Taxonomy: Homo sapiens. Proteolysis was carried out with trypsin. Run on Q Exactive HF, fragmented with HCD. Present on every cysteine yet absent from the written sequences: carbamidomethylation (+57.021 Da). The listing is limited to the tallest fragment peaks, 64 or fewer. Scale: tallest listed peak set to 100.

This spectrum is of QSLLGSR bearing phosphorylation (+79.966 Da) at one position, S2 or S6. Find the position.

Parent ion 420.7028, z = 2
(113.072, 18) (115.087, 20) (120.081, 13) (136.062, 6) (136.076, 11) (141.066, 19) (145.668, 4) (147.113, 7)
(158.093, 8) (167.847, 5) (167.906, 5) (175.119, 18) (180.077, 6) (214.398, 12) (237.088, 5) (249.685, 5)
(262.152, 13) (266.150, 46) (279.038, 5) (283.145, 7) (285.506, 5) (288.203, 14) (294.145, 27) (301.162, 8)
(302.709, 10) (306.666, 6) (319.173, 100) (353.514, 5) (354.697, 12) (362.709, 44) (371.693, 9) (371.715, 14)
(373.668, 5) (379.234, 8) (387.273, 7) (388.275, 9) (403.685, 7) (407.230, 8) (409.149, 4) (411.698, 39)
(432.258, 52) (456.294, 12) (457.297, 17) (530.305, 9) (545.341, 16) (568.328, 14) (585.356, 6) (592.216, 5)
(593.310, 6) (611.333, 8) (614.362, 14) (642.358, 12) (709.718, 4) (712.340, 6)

The modified residue is S2: QS(ph)LLGSR. S2 accounts for y3 at 319.173, y4 at 432.258 and y5 at 545.341, which S6 cannot do.

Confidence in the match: 0.99
Identified fragments: y1 = 175.119 | y2 = 262.152 | y3 = 319.173 | y4 = 432.258 | y5 = 545.341 | y6 = 712.340 | b3 = 409.149 | y1-NH3 = 158.093 | y3-H2O = 301.162 | y6-H3PO4 = 614.362 | b2-NH3 = 279.038 | precursor-H3PO4^2+ = 371.715 | precursor-H2O^2+ = 411.698